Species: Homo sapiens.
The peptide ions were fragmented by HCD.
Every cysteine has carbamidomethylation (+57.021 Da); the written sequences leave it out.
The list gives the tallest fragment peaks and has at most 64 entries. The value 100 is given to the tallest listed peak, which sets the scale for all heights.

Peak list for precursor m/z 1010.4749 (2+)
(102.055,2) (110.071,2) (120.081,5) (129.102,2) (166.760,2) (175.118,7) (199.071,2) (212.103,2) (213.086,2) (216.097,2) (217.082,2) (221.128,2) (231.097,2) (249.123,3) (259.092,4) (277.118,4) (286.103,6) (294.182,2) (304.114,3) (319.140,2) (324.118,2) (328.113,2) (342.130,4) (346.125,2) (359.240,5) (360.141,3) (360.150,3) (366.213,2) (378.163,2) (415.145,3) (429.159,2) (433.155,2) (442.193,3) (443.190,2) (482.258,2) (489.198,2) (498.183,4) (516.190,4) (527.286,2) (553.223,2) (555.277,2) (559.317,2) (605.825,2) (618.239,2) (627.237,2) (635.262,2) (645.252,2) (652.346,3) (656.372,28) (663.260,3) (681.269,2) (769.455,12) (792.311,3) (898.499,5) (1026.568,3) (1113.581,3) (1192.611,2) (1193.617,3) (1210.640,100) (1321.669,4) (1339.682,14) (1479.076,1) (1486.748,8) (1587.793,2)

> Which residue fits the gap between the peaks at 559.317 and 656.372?
The peaks are 97.055 apart, matching proline (P) with residue mass 97.053.

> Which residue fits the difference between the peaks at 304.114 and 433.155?
The spacing comes out at 129.041. That corresponds to glutamate (E), residue mass 129.043.

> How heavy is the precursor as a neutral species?
Multiplying (m/z − 1.00728) by 2 gives a neutral mass of 2018.935 Da.

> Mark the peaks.
  1210.64 y_11
  656.37 y_6
  1339.68 y_12
  769.46 y_7
  1486.75 y_13
  175.12 y_1
  286.10 b_3-H2O
  898.50 y_8
  120.08 immonium F
  359.24 y_3
  259.09 int EE
  342.13 int EET-H2O
  1321.67 y_12-H2O
  277.12 int FE
  516.19 b_5-H2O
  1113.58 y_10
  415.15 b_4-H2O
  442.19 int EPSQ
  663.26 b_6-H2O
  304.11 b_3
  360.14 int EET
  1193.62 y_11-NH3
  249.12 int TF
  1026.57 y_9
  792.31 b_7-H2O
  217.08 int SE
  378.16 int ETF
  555.28 int PSQEL
  681.27 b_6
  328.11 int SEE-H2O
  213.09 int ET-H2O
  346.13 int SEE
  1587.79 y_14
  221.13 int TF-CO
  231.10 int ET
  433.16 b_4
  102.06 immonium E
  216.10 int SQ
  199.07 int SE-H2O
  482.26 int PAEAL
  605.83 y_11 2+
  559.32 y_5

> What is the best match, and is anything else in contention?
SSEETFEPSQELPAEALR
Confidence: very high

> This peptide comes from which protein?
Glycogenin-2 (GYG2, O15488), residues 422 to 439.

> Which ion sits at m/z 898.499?
The ion observed at m/z 898.499 is y_8. It represents the last 8 residues (ELPAEALR), charge 1+.